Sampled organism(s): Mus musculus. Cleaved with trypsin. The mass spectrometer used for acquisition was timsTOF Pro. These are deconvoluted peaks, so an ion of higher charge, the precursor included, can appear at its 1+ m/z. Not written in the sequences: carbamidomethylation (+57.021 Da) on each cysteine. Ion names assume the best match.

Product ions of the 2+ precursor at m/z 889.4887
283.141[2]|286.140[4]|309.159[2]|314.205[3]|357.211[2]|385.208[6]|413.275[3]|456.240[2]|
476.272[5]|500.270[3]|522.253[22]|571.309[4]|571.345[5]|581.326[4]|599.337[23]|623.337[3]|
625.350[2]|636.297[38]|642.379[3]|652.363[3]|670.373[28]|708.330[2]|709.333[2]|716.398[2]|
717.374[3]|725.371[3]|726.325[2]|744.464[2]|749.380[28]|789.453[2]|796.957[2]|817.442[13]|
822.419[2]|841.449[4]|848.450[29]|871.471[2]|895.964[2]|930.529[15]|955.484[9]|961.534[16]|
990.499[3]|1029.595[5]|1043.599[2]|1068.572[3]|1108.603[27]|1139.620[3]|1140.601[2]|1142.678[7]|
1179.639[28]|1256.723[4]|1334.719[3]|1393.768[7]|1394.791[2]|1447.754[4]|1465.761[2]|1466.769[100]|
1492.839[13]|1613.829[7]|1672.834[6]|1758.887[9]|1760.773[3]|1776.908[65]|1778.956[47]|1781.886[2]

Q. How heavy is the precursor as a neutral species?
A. That works out to 1776.963 Da: (m/z − 1.00728) × 2.

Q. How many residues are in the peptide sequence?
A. Its length is 15 residues.

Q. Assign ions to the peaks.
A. y4 522.253; y5 636.297; y6 749.380; y7 848.450; y8 961.534; y9 1108.603; y10 1179.639; y11 1393.768; y12 1492.839; b3 286.140; b4 385.208; b5 599.337; b6 670.373; b7 817.442; b8 930.529; b9 1029.595; b10 1142.678; b11 1256.723; b5-H2O 581.326; b6-H2O 652.363; a4 357.211; a5 571.345; a6 642.379; a7 789.453; int VK(hib) 314.205; int VVK(hib) 413.275

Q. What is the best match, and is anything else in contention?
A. GEVVK(hib)AFIVLNPDYK (90%)

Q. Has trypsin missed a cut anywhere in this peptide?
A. Count: 0.